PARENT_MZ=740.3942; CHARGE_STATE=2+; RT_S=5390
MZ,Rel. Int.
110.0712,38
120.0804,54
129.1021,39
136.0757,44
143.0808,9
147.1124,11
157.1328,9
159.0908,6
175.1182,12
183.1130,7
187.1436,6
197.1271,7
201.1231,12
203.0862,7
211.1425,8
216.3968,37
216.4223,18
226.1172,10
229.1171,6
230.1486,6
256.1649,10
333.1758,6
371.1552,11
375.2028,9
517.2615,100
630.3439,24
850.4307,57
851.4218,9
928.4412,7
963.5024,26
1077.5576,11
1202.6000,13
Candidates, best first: {"AAIFNLGYLPSADK": 0.99}
Monoisotopic mass: 1478.7769 Da
Cleavages seen: 8 of 13
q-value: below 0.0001
Protein match: Class I SAM-dependent methyltransferase (IGS65_000290, A0AAX1K2E4)
Protein's organism: Streptococcus mutans
Residues whose order the peaks leave open: L6-Y8, P10-S11, A12-D13
Labelled peaks:
mz,ion
120.08,immonium F
129.10,y1-H2O
136.08,immonium Y
143.08,b2
147.11,y1
211.14,internal-LP
256.16,b3
333.18,y3
371.16,internal-PSAD
375.20,internal-IFN
517.26,y5
630.34,y6
963.50,y9
1077.56,y10

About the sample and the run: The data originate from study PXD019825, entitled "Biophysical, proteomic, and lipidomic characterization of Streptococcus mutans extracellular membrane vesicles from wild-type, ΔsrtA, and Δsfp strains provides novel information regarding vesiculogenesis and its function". Taxon: Streptococcus mutans serotype C. Recorded for this sample: material: cytoplasmic membrane; medium: Terleckyj defined medium; genotype: srtA deletion. Digestion enzyme: trypsin. Acquired on Q Exactive HF.